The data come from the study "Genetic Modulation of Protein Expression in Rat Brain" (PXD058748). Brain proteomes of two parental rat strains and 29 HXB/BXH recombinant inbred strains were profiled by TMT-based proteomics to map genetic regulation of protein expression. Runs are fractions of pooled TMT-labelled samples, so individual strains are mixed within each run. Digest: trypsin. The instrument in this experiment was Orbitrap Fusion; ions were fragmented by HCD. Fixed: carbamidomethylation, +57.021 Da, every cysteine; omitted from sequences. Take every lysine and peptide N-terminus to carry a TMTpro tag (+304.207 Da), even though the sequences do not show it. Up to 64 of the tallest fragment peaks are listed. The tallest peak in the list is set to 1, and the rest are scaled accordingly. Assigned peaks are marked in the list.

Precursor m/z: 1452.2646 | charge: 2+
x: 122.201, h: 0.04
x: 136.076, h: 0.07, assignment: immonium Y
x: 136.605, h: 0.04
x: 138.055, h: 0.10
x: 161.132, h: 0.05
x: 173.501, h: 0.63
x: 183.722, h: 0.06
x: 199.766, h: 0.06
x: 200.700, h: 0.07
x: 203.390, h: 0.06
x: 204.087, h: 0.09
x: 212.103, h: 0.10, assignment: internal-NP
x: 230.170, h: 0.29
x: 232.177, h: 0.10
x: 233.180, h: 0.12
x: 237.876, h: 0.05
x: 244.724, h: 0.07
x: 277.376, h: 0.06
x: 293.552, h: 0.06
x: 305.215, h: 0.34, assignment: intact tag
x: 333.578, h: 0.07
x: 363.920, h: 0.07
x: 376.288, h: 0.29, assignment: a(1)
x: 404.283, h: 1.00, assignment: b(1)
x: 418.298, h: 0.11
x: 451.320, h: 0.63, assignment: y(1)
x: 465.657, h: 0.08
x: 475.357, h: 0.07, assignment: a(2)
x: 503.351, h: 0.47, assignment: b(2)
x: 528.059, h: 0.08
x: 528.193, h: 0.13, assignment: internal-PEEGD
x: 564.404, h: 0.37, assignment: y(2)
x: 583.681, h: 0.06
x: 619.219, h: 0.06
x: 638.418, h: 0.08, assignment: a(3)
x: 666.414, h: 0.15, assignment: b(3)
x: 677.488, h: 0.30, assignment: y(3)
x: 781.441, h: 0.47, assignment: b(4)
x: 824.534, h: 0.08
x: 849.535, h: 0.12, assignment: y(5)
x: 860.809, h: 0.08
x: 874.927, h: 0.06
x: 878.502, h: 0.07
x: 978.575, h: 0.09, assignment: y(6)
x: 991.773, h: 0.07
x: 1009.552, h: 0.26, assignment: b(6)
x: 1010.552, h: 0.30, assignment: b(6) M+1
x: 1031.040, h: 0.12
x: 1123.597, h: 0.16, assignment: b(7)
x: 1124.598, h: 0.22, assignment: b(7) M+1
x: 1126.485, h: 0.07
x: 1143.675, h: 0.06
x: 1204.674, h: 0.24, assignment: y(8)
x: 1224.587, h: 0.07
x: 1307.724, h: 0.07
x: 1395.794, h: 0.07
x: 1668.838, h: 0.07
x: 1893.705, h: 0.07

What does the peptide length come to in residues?
20 residues.

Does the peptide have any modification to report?
None to report.

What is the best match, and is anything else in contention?
VVYDLDNPNYTTPEEGDILK [99%]

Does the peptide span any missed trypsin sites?
None.

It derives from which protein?
Cytosolic carboxypeptidase 1 (Agtpbp1, A6KAI4), residues 685 to 704.